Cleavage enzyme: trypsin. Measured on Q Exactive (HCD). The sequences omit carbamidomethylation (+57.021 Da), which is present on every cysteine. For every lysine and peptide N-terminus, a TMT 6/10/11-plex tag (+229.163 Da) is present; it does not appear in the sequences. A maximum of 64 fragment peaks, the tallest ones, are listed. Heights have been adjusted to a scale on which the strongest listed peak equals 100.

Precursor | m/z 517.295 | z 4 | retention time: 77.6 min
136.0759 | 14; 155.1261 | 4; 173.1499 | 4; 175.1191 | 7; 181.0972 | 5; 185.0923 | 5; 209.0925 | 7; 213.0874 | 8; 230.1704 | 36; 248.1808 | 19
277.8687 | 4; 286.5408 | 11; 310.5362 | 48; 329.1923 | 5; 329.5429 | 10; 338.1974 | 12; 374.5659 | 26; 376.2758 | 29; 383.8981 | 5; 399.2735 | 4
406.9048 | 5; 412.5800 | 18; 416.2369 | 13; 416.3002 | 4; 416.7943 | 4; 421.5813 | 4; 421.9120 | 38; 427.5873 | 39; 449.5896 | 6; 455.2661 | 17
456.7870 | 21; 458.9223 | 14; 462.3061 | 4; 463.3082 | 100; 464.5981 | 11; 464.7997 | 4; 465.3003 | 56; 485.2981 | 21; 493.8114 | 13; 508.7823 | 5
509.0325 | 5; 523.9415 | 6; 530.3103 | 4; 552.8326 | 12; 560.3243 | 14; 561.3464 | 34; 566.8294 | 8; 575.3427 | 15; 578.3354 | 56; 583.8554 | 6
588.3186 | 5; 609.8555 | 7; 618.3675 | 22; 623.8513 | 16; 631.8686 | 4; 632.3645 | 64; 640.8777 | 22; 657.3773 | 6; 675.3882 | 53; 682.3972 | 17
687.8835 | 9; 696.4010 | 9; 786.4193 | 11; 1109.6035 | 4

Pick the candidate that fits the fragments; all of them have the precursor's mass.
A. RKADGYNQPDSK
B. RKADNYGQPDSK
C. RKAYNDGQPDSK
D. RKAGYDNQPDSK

A fits best. Ion matches (b and y): 14 for A, 11 for B, 9 for C and 11 for D.

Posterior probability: 0.99
Marked peaks:
463.3082,y2
632.3645,b7++
465.3003,b4++
578.3354,y3
675.3882,y4
310.5362,b4+++
421.9120,b7+++
230.1704,whole tag
376.2758,y1
456.7870,b4-NH3++
485.2981,b5-NH3++
623.8513,b7-NH3++
575.3427,b6++
136.0759,Y immonium
560.3243,y3-H2O
493.8114,b5++
338.1974,y4++
464.5981,b8+++
786.4193,y5-NH3
329.5429,b5+++
687.8835,b8-NH3++
566.8294,b6-NH3++
213.0874,internal-PD
657.3773,y4-H2O
185.0923,internal-PD-CO
383.8981,b6+++
329.1923,y4-H2O++
399.2735,b3-NH3++